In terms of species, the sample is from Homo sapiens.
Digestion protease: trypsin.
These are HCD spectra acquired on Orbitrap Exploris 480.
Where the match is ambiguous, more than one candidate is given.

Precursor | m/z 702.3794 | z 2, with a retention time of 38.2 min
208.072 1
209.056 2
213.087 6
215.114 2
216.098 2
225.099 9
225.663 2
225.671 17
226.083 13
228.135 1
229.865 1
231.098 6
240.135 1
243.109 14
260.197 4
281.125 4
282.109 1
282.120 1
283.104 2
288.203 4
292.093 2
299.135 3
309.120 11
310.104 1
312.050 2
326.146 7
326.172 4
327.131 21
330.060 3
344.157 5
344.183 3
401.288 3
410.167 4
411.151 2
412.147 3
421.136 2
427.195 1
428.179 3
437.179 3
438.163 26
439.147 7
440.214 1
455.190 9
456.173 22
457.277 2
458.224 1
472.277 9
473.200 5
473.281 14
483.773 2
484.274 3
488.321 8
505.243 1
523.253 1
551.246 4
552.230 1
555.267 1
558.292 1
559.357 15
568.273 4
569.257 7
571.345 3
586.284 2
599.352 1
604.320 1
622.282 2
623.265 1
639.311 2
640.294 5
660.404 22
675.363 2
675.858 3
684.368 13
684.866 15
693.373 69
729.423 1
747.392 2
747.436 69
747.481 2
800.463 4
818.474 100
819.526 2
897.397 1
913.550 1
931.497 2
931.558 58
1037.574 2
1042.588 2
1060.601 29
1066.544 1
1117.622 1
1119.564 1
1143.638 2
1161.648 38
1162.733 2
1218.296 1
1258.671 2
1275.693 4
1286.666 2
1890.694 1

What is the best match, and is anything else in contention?
QNTELASTASLLR (0.99)

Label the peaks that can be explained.
818.474 (y8) | 693.373 (precursor-H2O++) | 747.436 (y7) | 931.558 (y9) | 1161.648 (y11) | 1060.601 (y10) | 660.404 (y6) | 456.173 (b4-NH3) | 327.131 (b3-NH3) | 559.357 (y5) | 243.109 (b2) | 226.083 (b2-NH3) | 225.099 (b2-H2O) | 455.190 (b4-H2O) | 488.321 (y4) | 326.146 (b3-H2O) | 569.257 (b5-NH3) | 231.098 (internal-TE) | 213.087 (internal-TE-H2O) | 473.200 (b4) | 344.157 (b3) | 640.294 (b6-NH3) | 1275.693 (y12) | 568.273 (b5-H2O) | 800.463 (y8-H2O) | 326.172 (internal-TEL-H2O) | 288.203 (y2) | 344.183 (internal-TEL) | 401.288 (y3) | 1042.588 (y10-H2O) | 586.284 (b5) | 639.311 (b6-H2O) | 1143.638 (y11-H2O) | 457.277 (y9-H2O++) | 216.098 (internal-NT) | 215.114 (a2) | 1258.671 (y12-NH3) | 913.550 (y9-H2O) | 458.224 (internal-NTEL) | 558.292 (a5) | 729.423 (y7-H2O)